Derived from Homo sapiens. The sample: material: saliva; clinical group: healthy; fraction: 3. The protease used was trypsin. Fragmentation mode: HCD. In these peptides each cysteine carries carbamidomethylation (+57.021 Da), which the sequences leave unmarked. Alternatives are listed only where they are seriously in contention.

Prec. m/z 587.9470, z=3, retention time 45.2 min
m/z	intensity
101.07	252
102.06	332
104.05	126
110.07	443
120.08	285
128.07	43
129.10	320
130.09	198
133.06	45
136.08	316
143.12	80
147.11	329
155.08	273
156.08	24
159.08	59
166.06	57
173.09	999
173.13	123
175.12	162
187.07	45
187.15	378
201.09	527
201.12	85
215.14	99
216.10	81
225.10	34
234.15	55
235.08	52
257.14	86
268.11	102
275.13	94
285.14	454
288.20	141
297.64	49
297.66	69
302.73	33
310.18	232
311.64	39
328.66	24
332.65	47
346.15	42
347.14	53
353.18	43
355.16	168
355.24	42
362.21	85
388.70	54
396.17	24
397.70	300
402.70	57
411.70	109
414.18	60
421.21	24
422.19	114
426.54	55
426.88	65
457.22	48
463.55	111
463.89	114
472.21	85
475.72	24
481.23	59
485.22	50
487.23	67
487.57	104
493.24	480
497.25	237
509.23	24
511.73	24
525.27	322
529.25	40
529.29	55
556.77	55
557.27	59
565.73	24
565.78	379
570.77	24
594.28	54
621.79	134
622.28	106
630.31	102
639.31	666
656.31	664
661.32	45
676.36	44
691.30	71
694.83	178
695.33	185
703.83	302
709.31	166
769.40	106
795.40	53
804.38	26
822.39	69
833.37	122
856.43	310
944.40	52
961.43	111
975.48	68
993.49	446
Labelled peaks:
  147.11 y1 +K
  310.18 y2 +Y
  525.27 y4 +SQ
  656.31 y5 +M
  328.66 y5++
  769.40 y6 +I
  856.43 y7 +S
  993.49 y8 +H
  497.25 y8++
  565.78 y9++ +H
  639.31 y10++ +F
  703.83 y11++ +E
  493.24 y12+++ +A
  129.10 y1-H2O
  130.09 y1-NH3
  421.21 y3-NH3
  975.48 y8-H2O
  556.77 y9-H2O++
  630.31 y10-H2O++
  694.83 y11-H2O++
  173.09 int(AE-CO)
  173.13 int(SI-CO)
  201.09 int(AE)
  201.12 int(SI)
  216.10 int(SQ)
  225.10 int(HS)
  257.14 int(FH-CO)
  275.13 int(HH)
  285.14 int(FH)
  347.14 int(MSQ)
  396.17 int(EFH-H2O)
  414.18 int(EFH)
  422.19 int(FHH)
  485.22 int(AEFH)
  509.23 int(FHHS)
  101.07 Q immonium
  102.06 E immonium
  104.05 M immonium
  110.07 H immonium
  120.08 F immonium
  136.08 Y immonium
  557.27 y9-H2O++ iso1
  695.33 y11-H2O++ iso1
Peptide candidates:
1. [Acetyl]-NKAEFHHSIMSQYK (confidence 90%)
Mods: acetylation on the N-terminus
Elemental formula: C78H116N22O23S
Monoisotopic mass: 1760.8304 Da
Error: -6.4 ppm
Share of listed intensity explained: 69%
Stretches of unproven order: N1-K2, S11-Q12